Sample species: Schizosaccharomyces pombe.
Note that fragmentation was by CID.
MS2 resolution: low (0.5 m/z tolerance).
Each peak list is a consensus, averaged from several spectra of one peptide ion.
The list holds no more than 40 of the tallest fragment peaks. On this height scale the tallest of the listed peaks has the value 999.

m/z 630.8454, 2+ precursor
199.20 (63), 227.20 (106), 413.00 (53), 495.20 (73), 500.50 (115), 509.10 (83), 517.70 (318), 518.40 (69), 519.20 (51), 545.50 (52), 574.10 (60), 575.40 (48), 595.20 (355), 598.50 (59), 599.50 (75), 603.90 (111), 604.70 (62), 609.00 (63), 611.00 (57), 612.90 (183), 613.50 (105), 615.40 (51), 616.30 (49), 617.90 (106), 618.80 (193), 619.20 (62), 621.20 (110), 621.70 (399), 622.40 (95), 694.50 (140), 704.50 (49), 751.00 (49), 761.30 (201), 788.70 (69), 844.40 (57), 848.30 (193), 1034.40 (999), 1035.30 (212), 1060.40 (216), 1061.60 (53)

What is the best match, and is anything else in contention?
1. IIWSGEIDSLK: 99%

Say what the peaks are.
[(575.40, "y5"), (761.30, "y7"), (848.30, "y8"), (1034.40, "y9"), (517.70, "y9^2"), (227.20, "b2"), (199.20, "a2"), (621.70, "prec-H2O^2"), (1035.30, "y9 iso1")]

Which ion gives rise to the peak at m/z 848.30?
m/z 848.30: y8, the last 8 residues (SGEIDSLK), charge 1+.

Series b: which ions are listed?
b2.

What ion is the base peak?
The identity of the m/z 1034.40 peak is y9: the last 9 residues (WSGEIDSLK), charge 1+.

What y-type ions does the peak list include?
y5, y7, y8 and y9.